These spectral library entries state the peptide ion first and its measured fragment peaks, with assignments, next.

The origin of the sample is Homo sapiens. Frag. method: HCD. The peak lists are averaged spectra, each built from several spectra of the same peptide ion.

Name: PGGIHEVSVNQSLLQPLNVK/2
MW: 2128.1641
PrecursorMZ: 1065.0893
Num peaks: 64
110.071 8 H immonium
111.497 3
116.998 3
120.081 6
136.076 10
147.112 7 y1
151.070 5
173.896 4
175.119 6
189.616 5
211.144 6 int(PL)
212.102 8 b3
267.107 7 int(HE)
297.192 14 a4
301.187 8
302.811 5
325.186 29 b4
335.726 6
343.198 11 y3-NH3
360.224 11 y3
424.254 13 int(PLNV)
434.251 17 a5
436.605 6
444.233 7 b5-H2O
462.245 24 b5
563.293 10 a6
570.360 100 y5
591.289 34 b6
594.292 13 b12-H2O²⁺
603.295 10 b12²⁺
611.316 8
680.410 10
681.392 13 y6-NH3
690.357 32 b7
691.369 8 b7 isotope
698.419 10 y6
733.339 9
759.378 13 b8-H2O
777.385 11 b8
811.499 12 y7
858.444 12 b9-H2O
876.459 8 b9
902.994 11 y16²⁺
990.501 11 b10
1011.622 10 y9
1057.081 7
1091.553 8
1118.558 9 b11
1139.693 7
1235.626 9
1253.721 15 y11
1290.676 7 a13
1300.666 14 b13-H2O
1302.658 7
1318.676 16 b13
1399.700 10
1414.746 8 b14-NH3
1431.760 26 b14
1439.823 25 y13
1448.763 7
1538.896 17 y14
1542.786 15 b15-NH3
1559.814 39 b15
1667.916 10 y15
ID confidence: very strong

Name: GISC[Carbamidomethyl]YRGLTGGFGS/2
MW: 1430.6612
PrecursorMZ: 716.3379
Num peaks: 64
120.081 100 F immonium
133.043 15 C(cam) immonium
136.076 17 Y immonium
143.118 86 a2
145.061 37 y2-H2O
157.134 9
163.072 31 y2
171.113 24 b2
175.119 10
177.102 16 int(GF-CO)
178.054 31
179.049 9
205.098 23 int(GF)
210.026 28
212.021 11
215.139 13 int(LT)
216.098 9 int(TGG)
242.150 14
243.134 8
245.165 13
246.156 8
258.145 8 b3
262.119 15 int(GGF)
270.146 8
292.131 28 y3-H2O
299.172 11
310.141 18 y3
319.141 13 int(GGFG)
335.172 9
349.150 9 y4-H2O
406.172 12 y5-H2O
424.185 10 y5
435.225 11
525.230 12 y6
536.256 10
655.313 9
707.330 17 precursor-H2O²⁺
737.341 24 b6
794.359 9 b7
820.379 18
838.390 11
851.444 11 y9
869.914 12
879.454 20 a8
889.440 11 b8-H2O
907.448 32 b8
952.431 21
952.593 17
953.598 31
954.600 40
954.970 12
969.456 9
980.501 13 a9
1008.495 33 b9
1014.503 15 y10
1065.515 22 b10
1097.651 9
1098.653 14
1122.538 74 b11
1156.519 12 y11-H2O
1174.533 10 y11
1241.611 14 a12
1261.565 39 y12
1269.606 23 b12
ID confidence: very strong

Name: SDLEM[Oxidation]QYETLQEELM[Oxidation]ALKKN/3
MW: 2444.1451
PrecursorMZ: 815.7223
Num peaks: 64
101.071 15 Q immonium
130.086 16
136.075 24 Y immonium
147.113 44
157.060 14
173.502 67
175.071 20 a2
186.123 17
187.144 15 int(TL-CO)
201.123 22
203.066 59 b2
204.134 20
213.087 14
215.139 31 int(TL)
241.081 15
242.077 18
242.149 22 int(LQ)
243.133 56 int(LE)
258.108 27 int(QE)
259.074 25 int(EM[Oxidation]-H2O)
260.087 52
276.101 42 int(M[Oxidation]Q)
277.085 21 int(EM[Oxidation])
293.112 16 int(YE)
316.149 100 b3
387.133 32
389.250 65 y3
390.168 21 int(LEM[Oxidation])
417.197 19 a4
417.248 15 y7²⁺
427.181 20 b4-H2O
439.164 16 int(M[Oxidation]QY)
445.192 71 b4
502.334 34 y4
568.206 19 int(EM[Oxidation]QY)
573.371 60 y5
592.227 41 b5
601.810 18 y10-NH3²⁺
610.320 21 y10²⁺
666.862 16 y11²⁺
717.385 26 y12²⁺
720.285 30 b6
720.405 73 y6
733.695 19
748.367 27 y18³⁺
781.906 38 y13²⁺
794.388 20 precursor-CH4SO³⁺
794.721 34 precursor-CH4SO³⁺ isotope
810.050 20 precursor-NH3³⁺
833.489 49 y7
840.927 18
863.438 61 y14²⁺
883.349 21 b7
918.959 29 y15-NH3²⁺
927.467 39 y15²⁺
962.532 40 y8
968.985 16 y16-CH4SO²⁺
972.474 15
1000.984 54 y16²⁺
1065.506 22 y17²⁺
1066.007 34 y17²⁺ isotope
1091.573 44 y9
1095.427 15 b9-H2O
1219.631 21 y10
ID confidence: very strong

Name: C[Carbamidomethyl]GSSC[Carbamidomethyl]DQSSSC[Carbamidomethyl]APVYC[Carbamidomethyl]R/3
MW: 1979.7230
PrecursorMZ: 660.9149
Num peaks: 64
101.071 3 Q immonium
110.072 5
112.087 4 R-NH3 immonium
116.016 4
129.067 3
129.102 4
133.042 27 a1
136.075 3 Y immonium
157.062 4
157.096 3
169.135 8 int(PV-CO)
175.119 19 y1
178.063 6
178.249 5
185.090 4
197.130 5 int(PV)
204.079 3
210.025 4
218.059 4 b2
226.084 6
228.098 3
244.075 6
244.096 3 int(DQ)
248.070 3 int(SC[Carbamidomethyl])
262.083 7
305.094 6 b3
318.123 6 y2-NH3
335.151 10 y2
347.671 15 y5²⁺
373.119 6
395.136 7
398.123 4
432.202 8
432.635 5
441.633 3
466.211 4
481.187 3 y3-NH3
498.214 19 y3
562.318 9
565.218 3
571.159 4
583.783 5
594.226 8
597.281 11 y4
633.260 6
638.293 25
639.730 13
651.266 4
655.203 3
667.182 6 b6
677.310 4 y5-NH3
684.206 4
693.281 21
694.335 100 y5
721.278 7
765.372 25 y6
795.239 4 b7
864.264 4 b8-H2O
925.403 17 y7
931.413 29
1012.436 13 y8
1060.460 5
1099.465 6 y9
1186.501 6 y10
ID confidence: very strong